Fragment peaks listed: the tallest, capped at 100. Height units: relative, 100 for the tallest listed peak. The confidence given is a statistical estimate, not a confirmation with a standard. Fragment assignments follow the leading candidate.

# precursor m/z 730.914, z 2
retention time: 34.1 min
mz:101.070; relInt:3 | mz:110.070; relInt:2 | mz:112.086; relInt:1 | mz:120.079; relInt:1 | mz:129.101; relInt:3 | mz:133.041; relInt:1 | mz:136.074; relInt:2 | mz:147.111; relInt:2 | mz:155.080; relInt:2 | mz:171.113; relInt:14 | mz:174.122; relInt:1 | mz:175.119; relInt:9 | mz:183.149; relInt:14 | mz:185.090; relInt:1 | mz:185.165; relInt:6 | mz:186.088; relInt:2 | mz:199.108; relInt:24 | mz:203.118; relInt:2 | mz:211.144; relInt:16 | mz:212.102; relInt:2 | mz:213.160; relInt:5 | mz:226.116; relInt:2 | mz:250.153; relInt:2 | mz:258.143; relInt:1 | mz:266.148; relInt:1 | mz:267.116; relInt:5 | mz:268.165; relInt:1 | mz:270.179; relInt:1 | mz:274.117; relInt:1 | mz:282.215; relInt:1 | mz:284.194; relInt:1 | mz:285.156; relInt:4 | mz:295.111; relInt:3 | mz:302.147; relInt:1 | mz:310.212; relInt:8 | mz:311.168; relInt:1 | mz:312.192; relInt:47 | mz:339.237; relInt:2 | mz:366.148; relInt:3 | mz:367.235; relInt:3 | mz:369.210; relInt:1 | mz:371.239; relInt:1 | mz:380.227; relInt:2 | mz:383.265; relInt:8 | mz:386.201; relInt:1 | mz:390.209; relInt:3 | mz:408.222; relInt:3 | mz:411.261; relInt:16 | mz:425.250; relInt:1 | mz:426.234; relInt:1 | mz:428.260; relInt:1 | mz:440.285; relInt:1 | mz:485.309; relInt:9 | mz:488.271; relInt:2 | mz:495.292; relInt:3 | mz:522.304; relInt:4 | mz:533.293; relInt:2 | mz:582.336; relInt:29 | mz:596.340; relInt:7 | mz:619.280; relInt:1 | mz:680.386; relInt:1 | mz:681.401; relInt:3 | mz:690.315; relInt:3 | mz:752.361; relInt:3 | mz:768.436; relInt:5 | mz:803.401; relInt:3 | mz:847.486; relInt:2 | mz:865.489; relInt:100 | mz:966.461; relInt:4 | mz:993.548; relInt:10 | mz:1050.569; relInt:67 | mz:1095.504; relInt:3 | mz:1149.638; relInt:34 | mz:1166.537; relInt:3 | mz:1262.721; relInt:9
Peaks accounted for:
ion	m/z
y1	175.119
y3	371.239
y4	428.260
y6	582.336
y7	681.401
y8	768.436
y9	865.489
y10	993.548
y11	1050.569
y12	1149.638
y13	1262.721
y14^2	680.386
b2	199.108
b3	312.192
b4	411.261
b6	596.340
y9-H2O	847.486
y10-H2O^2	488.271
a2	171.113
a3	284.194
a4	383.265
internal-PG	155.080
internal-PI-CO	183.149
internal-PS	185.090
internal-IV-CO	185.165
internal-GQ	186.088
internal-PI	211.144
internal-PGG	212.102
internal-IV	213.160
internal-IVG	270.179
internal-VGQ	285.156
internal-PIV	310.212
internal-VPGG	311.168
internal-PIVG	367.235
internal-PGGPV	408.222
internal-PIVGQ	495.292
Q immonium	101.070
R-NH3 immonium	112.086
Sequence: TPIVGQPSVPGGPVR (prob. 75%)
Observed mass: 1459.813 Da

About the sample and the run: Source species: Canis lupus familiaris. The study asks how in vitro aging (serial passaging) of canine adipose-derived mesenchymal stem cells changes their gene expression and secretome. Conditioned serum-free medium was collected from cells of six donors at passages 3 and 6 and analysed by LC-MS/MS proteomics. Proteins were proteolysed with trypsin. MS/MS acquired on Q Exactive Plus.